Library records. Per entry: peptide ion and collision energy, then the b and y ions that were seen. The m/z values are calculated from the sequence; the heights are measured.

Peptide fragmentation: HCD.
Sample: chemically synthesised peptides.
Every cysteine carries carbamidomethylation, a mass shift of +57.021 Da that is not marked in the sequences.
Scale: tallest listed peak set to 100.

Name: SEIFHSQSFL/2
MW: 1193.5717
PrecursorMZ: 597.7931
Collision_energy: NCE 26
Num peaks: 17
132.102 46 y1
217.082 44 b2
279.170 41 y2
330.166 11 b3
366.202 4 y3
415.196 5 b7++
458.712 18 b8++
489.756 4 y8++
532.246 8 b9++
614.293 12 b5
701.325 12 b6
718.352 13 y6
829.384 36 b7
865.420 24 y7
916.416 100 b8
978.504 36 y8
1063.484 39 b9

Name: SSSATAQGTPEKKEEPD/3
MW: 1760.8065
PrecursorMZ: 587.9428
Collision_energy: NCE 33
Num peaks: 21
134.045 22 y1
175.071 45 b2
231.098 100 y2
262.103 5 b3
333.140 2 b4
360.140 2 y3
486.238 22 y8++
536.761 2 y9++
565.272 9 y10++
617.278 10 y5
629.302 21 y11++
664.820 34 y12++
715.344 62 y13++
745.373 8 y6
750.862 34 y14++
794.378 63 y15++
837.894 12 y16++
971.468 36 y8
1072.516 4 y9
1129.537 12 y10
1328.633 2 y12

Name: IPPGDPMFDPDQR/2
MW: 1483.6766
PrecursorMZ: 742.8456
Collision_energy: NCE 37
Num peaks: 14
175.119 8 y1
211.144 12 b2
303.178 92 y2
503.227 3 y8++
515.257 100 y4
630.284 4 y5
637.777 6 y11++
686.304 21 y12++
777.353 6 y6
908.393 4 y7
1005.446 72 y8
1120.473 1 y9
1177.494 5 y10
1274.547 20 y11

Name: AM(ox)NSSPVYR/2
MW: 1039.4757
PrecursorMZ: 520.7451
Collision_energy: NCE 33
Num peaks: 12
175.119 14 y1
219.080 24 b2
267.655 4 y4++
333.123 6 b3
338.182 8 y2
420.155 2 b4
437.251 2 y3
485.227 2 y8++
534.303 47 y4
621.336 38 y5
708.367 34 y6
822.410 100 y7